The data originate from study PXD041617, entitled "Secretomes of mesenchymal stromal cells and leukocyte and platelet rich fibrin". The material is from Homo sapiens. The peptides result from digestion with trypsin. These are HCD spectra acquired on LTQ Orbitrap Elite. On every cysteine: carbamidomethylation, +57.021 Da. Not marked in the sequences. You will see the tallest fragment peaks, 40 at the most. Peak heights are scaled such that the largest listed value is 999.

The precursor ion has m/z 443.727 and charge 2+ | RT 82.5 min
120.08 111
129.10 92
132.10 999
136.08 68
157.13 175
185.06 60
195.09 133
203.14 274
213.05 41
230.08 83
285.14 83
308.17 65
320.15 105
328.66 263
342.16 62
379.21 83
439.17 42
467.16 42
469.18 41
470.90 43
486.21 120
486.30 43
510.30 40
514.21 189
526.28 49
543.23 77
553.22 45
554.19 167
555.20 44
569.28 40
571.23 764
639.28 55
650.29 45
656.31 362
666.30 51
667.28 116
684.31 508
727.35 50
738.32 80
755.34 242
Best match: DNFHGLAI (confidence 99%)
Modified residues: none
Explained intensity: 77%
Backbone bonds with an ion: 6 of 7
Protein match: Vesicular integral-membrane protein VIP36 (LMAN2, Q12907)
Residues: 152-159
Taxon: Homo sapiens
Neutral mass: 885.439 Da
Peptide ends: one end was not made by the enzyme
Order not fixed by the main ion series: D1-N2
Ion assignments: 120.08: Imm-F, 132.10: y1, 195.09: int(HG), 203.14: y2, 213.05: b2-NH3, 230.08: b2, 285.14: int(FH), 308.17: int(HGL), 342.16: int(FHG), 379.21: int(HGLA), 486.21: a4, 510.30: y5, 514.21: b4, 543.23: a5, 553.22: b5-H2O, 571.23: b5, 656.31: a6, 666.30: b6-H2O, 667.28: b6-NH3, 684.31: b6, 727.35: a7, 738.32: b7-NH3, 755.34: b7